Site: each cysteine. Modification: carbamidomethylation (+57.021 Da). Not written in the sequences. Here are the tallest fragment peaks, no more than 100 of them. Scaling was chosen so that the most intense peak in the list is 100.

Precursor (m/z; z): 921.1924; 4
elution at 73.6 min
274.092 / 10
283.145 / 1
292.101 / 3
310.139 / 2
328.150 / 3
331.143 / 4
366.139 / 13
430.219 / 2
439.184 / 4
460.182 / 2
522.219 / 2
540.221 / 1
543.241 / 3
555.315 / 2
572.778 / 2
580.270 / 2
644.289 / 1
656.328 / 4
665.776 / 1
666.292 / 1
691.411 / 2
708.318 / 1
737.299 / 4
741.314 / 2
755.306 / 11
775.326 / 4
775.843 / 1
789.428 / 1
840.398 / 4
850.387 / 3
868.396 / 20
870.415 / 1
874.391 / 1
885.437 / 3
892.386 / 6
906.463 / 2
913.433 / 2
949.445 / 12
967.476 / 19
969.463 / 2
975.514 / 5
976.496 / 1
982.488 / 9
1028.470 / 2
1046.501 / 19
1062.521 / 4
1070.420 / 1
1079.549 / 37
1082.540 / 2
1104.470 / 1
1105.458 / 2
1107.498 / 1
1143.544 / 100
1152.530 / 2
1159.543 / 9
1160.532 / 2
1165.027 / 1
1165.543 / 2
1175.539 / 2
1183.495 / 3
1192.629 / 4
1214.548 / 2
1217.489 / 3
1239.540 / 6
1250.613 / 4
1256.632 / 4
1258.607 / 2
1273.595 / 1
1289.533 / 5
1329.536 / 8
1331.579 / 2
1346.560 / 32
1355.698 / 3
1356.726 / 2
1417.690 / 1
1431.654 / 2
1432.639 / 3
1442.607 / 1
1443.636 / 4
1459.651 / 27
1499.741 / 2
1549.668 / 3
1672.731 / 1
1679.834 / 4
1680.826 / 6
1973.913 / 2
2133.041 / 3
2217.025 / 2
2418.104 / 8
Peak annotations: [(949.45, "y8"), (1046.50, "y9 +P"), (1143.54, "y10 +P"), (1256.63, "y11 +L"), (1355.70, "y12 +V"), (892.39, "b7"), (1104.47, "b9 +PD"), (1289.53, "b11 +NA"), (1346.56, "b12 +G"), (1459.65, "b13 +I"), (1107.50, "b20(2+)"), (885.44, "y8-64"), (982.49, "y9-64"), (1028.47, "y9-18"), (1079.55, "y10-64"), (1192.63, "y11-64"), (874.39, "b7-18"), (1329.54, "b12-17"), (1442.61, "b13-17"), (1431.65, "a13"), (310.14, "int(PDP)"), (328.15, "int(PET)"), (439.18, "int(PDPE)"), (543.24, "int(PETSQ)"), (656.33, "int(PETSQI)")]
Top hit: LYSLHDM(+31.99)PDNAGIPDPETSQIVLPPPM(+15.99)NLSSER
Probability: 0.35
Observed mass: 3680.740 Da

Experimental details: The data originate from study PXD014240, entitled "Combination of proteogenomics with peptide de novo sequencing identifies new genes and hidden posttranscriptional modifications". Species sampled: Sordaria macrospora. Sample conditions: strain: R19027 (wild type); genotype: wild type; genome: PRJNA391581; material: mycelium; time: 7 days; medium: BMM liquid medium; method: trypsin digestion, pH 8. The peptides result from digestion with trypsin.